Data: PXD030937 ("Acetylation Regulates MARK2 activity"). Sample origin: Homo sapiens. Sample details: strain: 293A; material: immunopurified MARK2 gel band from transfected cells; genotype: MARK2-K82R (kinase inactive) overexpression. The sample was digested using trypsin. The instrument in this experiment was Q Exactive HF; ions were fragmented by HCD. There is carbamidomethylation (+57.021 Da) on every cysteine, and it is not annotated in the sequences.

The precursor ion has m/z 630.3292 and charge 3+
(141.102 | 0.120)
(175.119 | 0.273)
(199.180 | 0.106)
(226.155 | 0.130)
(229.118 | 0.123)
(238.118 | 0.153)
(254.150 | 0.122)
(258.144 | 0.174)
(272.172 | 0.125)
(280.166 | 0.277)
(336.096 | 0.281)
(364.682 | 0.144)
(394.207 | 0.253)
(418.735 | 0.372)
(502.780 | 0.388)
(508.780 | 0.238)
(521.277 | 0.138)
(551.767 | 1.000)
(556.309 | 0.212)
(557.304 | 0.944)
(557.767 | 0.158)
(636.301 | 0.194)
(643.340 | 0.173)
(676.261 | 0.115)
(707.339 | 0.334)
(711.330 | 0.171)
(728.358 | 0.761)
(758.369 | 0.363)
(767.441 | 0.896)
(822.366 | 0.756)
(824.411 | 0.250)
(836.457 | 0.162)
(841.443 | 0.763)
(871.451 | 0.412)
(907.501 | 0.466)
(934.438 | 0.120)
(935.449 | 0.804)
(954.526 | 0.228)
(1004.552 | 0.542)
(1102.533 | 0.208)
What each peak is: no assignments
Putative peptide: unidentified
Precursor neutral mass: 1887.966 Da